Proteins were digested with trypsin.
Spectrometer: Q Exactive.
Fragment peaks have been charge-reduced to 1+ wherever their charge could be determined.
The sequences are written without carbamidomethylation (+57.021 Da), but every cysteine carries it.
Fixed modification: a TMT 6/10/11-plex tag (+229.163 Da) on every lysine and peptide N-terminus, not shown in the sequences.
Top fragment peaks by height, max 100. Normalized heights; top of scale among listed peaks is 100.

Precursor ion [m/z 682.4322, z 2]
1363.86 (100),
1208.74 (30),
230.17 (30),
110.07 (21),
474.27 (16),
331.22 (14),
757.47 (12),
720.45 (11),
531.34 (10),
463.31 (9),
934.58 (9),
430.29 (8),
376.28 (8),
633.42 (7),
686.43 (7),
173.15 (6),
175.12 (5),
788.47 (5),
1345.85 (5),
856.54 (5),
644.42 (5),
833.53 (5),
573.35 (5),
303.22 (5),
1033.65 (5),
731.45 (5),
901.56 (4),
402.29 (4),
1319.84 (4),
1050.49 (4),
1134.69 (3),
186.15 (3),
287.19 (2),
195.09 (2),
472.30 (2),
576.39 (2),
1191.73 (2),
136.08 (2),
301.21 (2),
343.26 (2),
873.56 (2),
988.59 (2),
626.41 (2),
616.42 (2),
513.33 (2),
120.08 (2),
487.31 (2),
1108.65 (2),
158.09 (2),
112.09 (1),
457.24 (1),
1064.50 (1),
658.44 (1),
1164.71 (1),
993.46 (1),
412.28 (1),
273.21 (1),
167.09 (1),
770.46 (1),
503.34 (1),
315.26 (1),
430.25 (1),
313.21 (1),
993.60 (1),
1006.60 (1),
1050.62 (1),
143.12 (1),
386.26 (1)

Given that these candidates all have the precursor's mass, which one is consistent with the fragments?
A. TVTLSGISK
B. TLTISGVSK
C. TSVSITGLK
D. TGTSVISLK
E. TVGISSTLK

A, that is, TVTLSGISK.

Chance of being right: 99%
Assigned peaks:
376.28 y1
463.31 y2
576.39 y3
633.42 y4
720.45 y5
833.53 y6
934.58 y7
1033.65 y8
331.22 b1
430.29 b2
531.34 b3
644.42 b4
731.45 b5
788.47 b6
901.56 b7
988.59 b8
412.28 b2-H2O
513.33 b3-H2O
626.41 b4-H2O
770.46 b6-H2O
303.22 a1
402.29 a2
503.34 a3
616.42 a4
873.56 a7
1363.86 prec
230.17 tag ion